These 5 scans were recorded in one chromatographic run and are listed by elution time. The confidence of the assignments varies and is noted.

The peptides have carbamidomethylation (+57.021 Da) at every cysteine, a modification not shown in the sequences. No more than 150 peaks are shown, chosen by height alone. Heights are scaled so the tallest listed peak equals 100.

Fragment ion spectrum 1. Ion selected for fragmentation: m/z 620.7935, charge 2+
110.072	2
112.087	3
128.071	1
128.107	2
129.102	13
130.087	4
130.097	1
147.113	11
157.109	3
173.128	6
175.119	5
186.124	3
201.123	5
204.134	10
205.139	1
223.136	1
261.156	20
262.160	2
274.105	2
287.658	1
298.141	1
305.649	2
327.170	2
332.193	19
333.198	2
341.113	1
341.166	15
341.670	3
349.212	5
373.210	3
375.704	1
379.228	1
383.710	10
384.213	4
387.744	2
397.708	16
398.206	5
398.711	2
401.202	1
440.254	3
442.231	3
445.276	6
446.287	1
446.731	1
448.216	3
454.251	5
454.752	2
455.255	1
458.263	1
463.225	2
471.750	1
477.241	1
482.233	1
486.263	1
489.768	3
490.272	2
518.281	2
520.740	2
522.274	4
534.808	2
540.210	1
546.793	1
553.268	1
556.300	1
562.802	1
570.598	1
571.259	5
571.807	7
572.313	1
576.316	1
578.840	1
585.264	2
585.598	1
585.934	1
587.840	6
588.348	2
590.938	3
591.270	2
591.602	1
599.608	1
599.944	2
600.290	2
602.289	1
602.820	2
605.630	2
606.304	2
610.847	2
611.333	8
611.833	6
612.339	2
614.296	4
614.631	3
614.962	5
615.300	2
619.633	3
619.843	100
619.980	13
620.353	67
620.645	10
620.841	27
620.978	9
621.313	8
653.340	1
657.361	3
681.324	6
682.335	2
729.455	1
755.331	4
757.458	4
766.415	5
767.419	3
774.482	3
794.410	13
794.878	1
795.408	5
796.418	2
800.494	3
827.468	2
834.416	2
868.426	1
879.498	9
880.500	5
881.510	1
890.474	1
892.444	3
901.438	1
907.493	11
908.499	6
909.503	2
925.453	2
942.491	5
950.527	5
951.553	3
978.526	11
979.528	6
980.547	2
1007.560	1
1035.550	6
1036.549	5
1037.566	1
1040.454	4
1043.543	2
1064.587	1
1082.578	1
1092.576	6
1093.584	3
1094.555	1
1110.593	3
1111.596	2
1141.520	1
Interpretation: VTDGISKS(ph)PEK
Confidence in the match: 0.95
Calculated mass: 1239.5748 Da; Bonds covered: 8 of 10; Protein match: Microtubule-associated protein 2 (Map2, P20357)
What each peak is: 129.102 (y1-H2O) | 147.113 (y1) | 571.807 (precursor-H3PO4²⁺) | 173.128 (a2) | 942.491 (y9-H3PO4) | 571.259 (y10²⁺) | 201.123 (b2) | 130.087 (y1-NH3) | 755.331 (y6) | 522.274 (y10-H3PO4²⁺) | 1040.454 (y9) | 442.231 (y4-H3PO4) | 657.361 (y6-H3PO4) | 373.210 (y3) | 1043.543 (y10-H3PO4) | 925.453 (y8) | 520.740 (y9²⁺) | 827.468 (y8-H3PO4) | 463.225 (y8²⁺) | 471.750 (y9-H3PO4²⁺) | 572.313 (precursor-H3PO4²⁺ iso1) | 298.141 (b3-H2O) | 540.210 (y4) | 868.426 (y7) | 458.263 (a5) | 486.263 (b5) | 1141.520 (y10)

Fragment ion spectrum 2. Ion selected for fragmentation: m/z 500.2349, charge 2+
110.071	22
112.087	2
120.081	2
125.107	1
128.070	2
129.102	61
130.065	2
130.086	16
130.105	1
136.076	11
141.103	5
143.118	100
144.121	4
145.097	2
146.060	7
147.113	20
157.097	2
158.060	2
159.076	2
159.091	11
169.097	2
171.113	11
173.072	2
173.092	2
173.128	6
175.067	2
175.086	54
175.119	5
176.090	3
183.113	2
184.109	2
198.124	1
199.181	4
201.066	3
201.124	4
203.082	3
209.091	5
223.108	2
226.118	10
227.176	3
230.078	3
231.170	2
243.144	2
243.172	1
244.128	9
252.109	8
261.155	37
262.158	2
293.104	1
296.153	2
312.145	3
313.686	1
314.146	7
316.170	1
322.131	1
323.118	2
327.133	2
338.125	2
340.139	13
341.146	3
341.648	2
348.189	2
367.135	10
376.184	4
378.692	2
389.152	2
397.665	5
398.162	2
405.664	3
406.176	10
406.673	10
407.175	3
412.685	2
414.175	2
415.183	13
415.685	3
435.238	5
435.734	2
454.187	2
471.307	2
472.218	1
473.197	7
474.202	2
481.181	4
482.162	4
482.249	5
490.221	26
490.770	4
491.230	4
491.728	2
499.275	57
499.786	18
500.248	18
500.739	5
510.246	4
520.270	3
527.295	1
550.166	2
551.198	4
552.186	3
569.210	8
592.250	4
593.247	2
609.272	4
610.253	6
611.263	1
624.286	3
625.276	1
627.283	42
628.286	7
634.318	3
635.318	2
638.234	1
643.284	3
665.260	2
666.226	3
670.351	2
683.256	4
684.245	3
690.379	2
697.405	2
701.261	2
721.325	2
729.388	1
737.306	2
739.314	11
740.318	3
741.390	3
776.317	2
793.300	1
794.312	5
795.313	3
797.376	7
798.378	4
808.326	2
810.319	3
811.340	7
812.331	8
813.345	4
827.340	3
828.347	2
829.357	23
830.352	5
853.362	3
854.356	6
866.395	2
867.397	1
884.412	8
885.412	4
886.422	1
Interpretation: GIW(ox)HNDNK
Confidence in the match: 0.75
What each peak is: 143.118 (a2) | 129.102 (y1-H2O) | 627.283 (y5) | 261.155 (y2) | 490.221 (y4) | 829.357 (y6) | 110.071 (imm H) | 147.113 (y1) | 130.086 (y1-NH3) | 415.183 (y6²⁺) | 340.139 (int. W(ox)H) | 739.314 (b6) | 171.113 (b2) | 159.091 (imm W) | 367.135 (int. HND) | 406.176 (y6-H2O²⁺) | 244.128 (y2-NH3) | 569.210 (int. W(ox)HND) | 812.331 (y6-NH3) | 252.109 (int. HN) | 314.146 (y5²⁺) | 628.286 (y5 iso1) | 811.340 (y6-H2O) | 473.197 (y4-NH3) | 610.253 (y5-NH3) | 482.249 (a4) | 481.181 (int. HNDN) | 376.184 (y3) | 609.272 (y5-H2O) | 510.246 (b4) | 144.121 (a2 iso1) | 853.362 (b7) | 230.078 (int. ND) | 740.318 (b6 iso1) | 624.286 (b5) | 312.145 (int. W(ox)H-CO) | 341.146 (int. W(ox)H iso1) | 415.685 (y6²⁺ iso1) | 262.158 (y2 iso1) | 243.144 (y2-H2O) | 474.202 (y4-NH3 iso1) | 472.218 (y4-H2O) | 130.105 (y1-H2O iso1)

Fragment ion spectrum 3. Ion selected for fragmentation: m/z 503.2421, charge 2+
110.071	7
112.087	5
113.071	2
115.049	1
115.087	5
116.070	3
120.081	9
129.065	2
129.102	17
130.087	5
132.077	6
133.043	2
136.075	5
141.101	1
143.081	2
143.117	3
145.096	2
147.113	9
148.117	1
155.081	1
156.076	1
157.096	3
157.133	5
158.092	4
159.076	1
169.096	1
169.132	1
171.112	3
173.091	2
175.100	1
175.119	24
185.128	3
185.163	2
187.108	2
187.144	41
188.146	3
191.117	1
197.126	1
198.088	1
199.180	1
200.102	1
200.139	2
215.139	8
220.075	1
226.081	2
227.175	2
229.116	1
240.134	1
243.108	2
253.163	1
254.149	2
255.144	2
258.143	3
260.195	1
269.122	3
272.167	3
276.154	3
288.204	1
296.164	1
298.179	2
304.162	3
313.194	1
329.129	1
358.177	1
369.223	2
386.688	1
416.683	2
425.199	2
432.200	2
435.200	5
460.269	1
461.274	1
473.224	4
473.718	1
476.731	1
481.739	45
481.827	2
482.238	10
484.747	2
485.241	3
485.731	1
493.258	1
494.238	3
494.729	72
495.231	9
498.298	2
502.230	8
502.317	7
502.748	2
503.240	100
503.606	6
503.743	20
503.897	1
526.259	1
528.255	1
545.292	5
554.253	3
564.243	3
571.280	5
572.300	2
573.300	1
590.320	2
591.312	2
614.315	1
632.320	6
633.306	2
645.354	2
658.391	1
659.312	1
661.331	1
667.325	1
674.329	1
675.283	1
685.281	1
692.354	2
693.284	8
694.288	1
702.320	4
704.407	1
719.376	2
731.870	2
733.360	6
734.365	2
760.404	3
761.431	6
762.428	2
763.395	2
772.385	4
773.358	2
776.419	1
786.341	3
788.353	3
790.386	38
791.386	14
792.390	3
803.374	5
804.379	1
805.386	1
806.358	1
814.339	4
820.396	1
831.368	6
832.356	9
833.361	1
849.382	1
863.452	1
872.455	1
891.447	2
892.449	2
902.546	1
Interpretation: (carb)-LREEMER
Confidence in the match: 0.85
Calculated mass: 1004.4709 Da; Bonds covered: 6 of 6
What each peak is: 503.240 (precursor²⁺) | 494.729 (precursor-NH3²⁺) | 175.119 (y1) | 503.743 (precursor²⁺ iso1) | 129.102 (a1) | 832.356 (y6-NH3) | 495.231 (precursor-NH3²⁺ iso1) | 693.284 (y5) | 831.368 (b6) | 571.280 (b4) | 435.200 (y3) | 803.374 (a6) | 112.087 (imm R-NH3) | 814.339 (b6-NH3) | 158.092 (y1-NH3) | 702.320 (b5) | 554.253 (b4-NH3) | 564.243 (y4) | 304.162 (y2) | 157.096 (b1) | 494.238 (precursor-H2O²⁺) | 416.683 (y6-NH3²⁺) | 425.199 (y6²⁺) | 849.382 (y6) | 674.329 (a5) | 313.194 (b2) | 694.288 (y5 iso1) | 833.361 (y6-NH3 iso1) | 675.283 (y5-H2O) | 804.379 (a6 iso1)

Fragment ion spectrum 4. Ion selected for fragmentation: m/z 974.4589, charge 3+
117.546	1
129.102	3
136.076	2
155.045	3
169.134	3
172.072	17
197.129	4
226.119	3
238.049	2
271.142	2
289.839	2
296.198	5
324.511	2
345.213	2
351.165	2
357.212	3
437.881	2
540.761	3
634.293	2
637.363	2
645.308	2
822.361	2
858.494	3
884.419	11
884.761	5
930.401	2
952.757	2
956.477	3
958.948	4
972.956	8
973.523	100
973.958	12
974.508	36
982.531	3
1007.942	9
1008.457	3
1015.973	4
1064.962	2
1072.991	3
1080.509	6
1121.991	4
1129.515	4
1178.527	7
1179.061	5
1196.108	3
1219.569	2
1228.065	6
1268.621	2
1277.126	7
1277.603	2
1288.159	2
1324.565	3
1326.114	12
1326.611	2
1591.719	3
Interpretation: GNVPVVLNNPYSENEQSPASGKQS(ph)PTK
Confidence in the match: 0.80
Also possible: GNVPVVLNNPYSENEQSPAS(ph)GKQSPTK [0.05]
Protein match: Nitric oxide synthase 1 (Nos1, Q9Z0J4)
What each peak is for the first candidate: 172.072 (b2) | 1326.114 (y24²⁺) | 884.419 (y24³⁺) | 1007.942 (y18²⁺) | 1277.126 (y24-H3PO4²⁺) | 1178.527 (y21²⁺) | 1228.065 (y22²⁺) | 1080.509 (y10) | 296.198 (int. VPV) | 884.761 (y24³⁺ iso1) | 1179.061 (y22-H3PO4²⁺) | 197.129 (int. VP) | 1121.991 (y20²⁺) | 1015.973 (y19-H3PO4²⁺) | 958.948 (y18-H3PO4²⁺) | 540.761 (y10²⁺) | 169.134 (int. VP-CO) | 155.045 (b2-NH3) | 982.531 (y10-H3PO4) | 129.102 (y1-H2O) | 1072.991 (y20-H3PO4²⁺) | 1277.603 (y23²⁺) | 1326.611 (y24²⁺ iso1) | 136.076 (imm Y) | 637.363 (int. PVVLNN) | 351.165 (b4-NH3) | 1064.962 (y19²⁺) | 345.213 (y3) | 271.142 (b3)

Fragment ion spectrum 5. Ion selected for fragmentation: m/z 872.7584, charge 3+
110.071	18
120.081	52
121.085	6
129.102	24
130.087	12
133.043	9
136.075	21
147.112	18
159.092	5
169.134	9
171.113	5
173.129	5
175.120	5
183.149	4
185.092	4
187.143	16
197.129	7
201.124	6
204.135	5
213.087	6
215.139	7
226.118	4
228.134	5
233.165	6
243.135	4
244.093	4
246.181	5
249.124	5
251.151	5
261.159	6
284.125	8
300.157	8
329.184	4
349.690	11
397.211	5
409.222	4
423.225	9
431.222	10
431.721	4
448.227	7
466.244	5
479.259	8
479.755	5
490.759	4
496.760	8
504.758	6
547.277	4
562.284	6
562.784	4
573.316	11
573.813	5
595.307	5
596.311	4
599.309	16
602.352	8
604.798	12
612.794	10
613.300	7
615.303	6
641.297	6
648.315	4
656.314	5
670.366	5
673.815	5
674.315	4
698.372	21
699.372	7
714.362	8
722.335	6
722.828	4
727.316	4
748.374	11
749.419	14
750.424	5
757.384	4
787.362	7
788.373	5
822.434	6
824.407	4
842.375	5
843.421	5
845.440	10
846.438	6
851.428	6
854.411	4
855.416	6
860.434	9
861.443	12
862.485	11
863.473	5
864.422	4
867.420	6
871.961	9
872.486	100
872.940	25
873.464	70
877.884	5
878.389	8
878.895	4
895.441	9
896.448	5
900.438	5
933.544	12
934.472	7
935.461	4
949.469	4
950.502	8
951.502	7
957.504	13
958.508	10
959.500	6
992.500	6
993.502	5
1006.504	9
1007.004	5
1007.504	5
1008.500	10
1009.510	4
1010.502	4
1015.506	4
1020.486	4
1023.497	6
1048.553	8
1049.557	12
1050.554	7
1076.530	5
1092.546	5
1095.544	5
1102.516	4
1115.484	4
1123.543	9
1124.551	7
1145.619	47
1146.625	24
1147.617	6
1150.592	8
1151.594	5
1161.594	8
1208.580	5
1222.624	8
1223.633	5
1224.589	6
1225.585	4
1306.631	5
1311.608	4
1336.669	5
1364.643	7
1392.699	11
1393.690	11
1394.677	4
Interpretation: no confident match

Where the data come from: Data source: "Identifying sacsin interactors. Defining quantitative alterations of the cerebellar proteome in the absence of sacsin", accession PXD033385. Species listed for the study: Homo sapiens and Mus musculus. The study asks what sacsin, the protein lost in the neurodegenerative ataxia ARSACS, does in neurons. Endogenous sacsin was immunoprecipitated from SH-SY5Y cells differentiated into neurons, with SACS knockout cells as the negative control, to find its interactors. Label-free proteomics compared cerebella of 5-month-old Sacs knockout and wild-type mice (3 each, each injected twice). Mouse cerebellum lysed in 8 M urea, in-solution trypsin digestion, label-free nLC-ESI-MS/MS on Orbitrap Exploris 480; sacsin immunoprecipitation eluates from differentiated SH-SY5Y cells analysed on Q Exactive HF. Experimental condition: strain: C57BL/6; material: cerebellum; genotype: Sacs knockout; extract: whole tissue lysate (8 M urea); method: Orbitrap Exploris 480. The proteins were cleaved with trypsin. The peptide ions were fragmented by HCD.